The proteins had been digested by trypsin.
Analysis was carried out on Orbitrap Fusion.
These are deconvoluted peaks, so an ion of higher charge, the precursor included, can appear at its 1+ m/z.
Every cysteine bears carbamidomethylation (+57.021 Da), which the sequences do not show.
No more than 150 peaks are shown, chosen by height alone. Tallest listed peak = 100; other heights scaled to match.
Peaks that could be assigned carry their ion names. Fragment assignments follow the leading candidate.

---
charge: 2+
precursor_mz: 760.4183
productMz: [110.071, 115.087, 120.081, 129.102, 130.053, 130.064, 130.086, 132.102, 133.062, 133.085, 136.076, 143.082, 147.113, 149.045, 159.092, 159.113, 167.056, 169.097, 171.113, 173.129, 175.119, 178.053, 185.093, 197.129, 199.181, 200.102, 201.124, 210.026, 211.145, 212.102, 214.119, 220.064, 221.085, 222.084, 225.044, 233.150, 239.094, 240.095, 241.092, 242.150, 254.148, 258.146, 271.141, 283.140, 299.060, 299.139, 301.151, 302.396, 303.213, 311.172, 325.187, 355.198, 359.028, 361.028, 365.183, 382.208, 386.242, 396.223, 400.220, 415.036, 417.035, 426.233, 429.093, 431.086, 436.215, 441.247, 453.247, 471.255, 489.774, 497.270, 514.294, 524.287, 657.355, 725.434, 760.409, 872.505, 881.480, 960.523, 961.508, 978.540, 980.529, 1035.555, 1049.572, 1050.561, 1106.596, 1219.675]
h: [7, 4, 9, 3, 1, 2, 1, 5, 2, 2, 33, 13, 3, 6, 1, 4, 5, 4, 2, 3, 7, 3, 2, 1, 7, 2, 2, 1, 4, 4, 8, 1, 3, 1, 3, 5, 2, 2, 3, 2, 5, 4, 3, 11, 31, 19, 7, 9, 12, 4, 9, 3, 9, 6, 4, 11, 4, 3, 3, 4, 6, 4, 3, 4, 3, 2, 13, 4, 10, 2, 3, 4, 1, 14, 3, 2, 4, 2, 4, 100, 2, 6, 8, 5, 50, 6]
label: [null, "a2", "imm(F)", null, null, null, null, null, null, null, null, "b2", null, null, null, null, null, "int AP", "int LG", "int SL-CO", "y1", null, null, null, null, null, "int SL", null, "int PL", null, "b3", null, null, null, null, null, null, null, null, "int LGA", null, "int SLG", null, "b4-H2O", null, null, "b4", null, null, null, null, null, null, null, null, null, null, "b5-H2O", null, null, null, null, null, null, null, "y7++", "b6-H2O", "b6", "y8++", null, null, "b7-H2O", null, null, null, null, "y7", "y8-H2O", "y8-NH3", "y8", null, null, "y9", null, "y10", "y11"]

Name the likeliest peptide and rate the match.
{"AAASLGAPPLTTFFR": 0.99}

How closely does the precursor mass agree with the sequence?
Error +1.7 ppm vs. calculated m/z 760.4170.

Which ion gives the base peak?
The ion y8 gives the peak at m/z 978.540; it corresponds to the last 8 residues (PPLTTFFR), charge 1+.

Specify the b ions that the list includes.
b2, b3, b4 and b6.

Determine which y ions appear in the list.
y1, y7, y8, y9, y10 and y11.